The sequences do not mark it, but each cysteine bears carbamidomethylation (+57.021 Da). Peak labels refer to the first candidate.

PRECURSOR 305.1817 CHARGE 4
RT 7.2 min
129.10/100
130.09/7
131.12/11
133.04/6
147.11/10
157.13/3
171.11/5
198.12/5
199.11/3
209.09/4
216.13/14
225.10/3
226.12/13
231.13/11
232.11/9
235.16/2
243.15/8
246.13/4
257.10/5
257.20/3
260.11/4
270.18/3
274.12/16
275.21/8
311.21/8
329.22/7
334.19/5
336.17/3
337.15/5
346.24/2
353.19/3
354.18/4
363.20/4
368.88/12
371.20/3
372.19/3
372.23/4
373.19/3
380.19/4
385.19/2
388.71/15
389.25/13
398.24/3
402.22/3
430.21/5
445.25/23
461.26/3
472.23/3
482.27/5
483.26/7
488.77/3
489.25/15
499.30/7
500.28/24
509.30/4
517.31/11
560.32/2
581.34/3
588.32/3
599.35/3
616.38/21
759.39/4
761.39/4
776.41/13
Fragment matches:
| m/z | ion |
|---|---|
| 147.11 | y_1 +K |
| 275.21 | y_2 +K |
| 389.25 | y_3 +N |
| 517.31 | y_4 +Q |
| 616.38 | y_5 +V |
| 776.41 | y_6 +C |
| 388.71 | y_6 2+ |
| 445.25 | y_7 2+ +L |
| 509.30 | y_8 2+ +K |
| 368.88 | y_9 3+ +S |
| 329.22 | b_3 +LSK |
| 129.10 | y_1-H2O |
| 130.09 | y_1-NH3 |
| 257.20 | y_2-H2O |
| 372.23 | y_3-NH3 |
| 499.30 | y_4-H2O |
| 500.28 | y_4-NH3 |
| 599.35 | y_5-NH3 |
| 759.39 | y_6-NH3 |
| 380.19 | y_6-NH3 2+ |
| 311.21 | b_3-H2O |
| 371.20 | internal QNK |
| 373.19 | internal LCV |
| 402.22 | internal KLC |
| 489.25 | internal SKLC |
| 133.04 | imm. C(cam) |
Assignment: LSKLCVQNKK
Confidence in the match: 99%
PTMs: only the fixed ones; Monoisotopic mass: 1216.6962 Da; Precursor mass error: +1.2 ppm; Protein: Inositol 1,4,5-trisphosphate-gated calcium channel ITPR2 (Itpr2, Q9Z329); Measured neutral mass: 1216.698 Da

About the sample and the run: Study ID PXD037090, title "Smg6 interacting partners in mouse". The sample is from Mus musculus. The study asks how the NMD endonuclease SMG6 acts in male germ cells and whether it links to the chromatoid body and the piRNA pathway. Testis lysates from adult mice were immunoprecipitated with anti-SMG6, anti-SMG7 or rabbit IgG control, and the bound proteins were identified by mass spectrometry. Recorded for this sample: material: testis lysate; treatment: immunoprecipitation with anti-SMG7. Proteins were subjected to digestion with trypsin. The instrument in this experiment was LTQ Orbitrap Elite; ions were fragmented by HCD.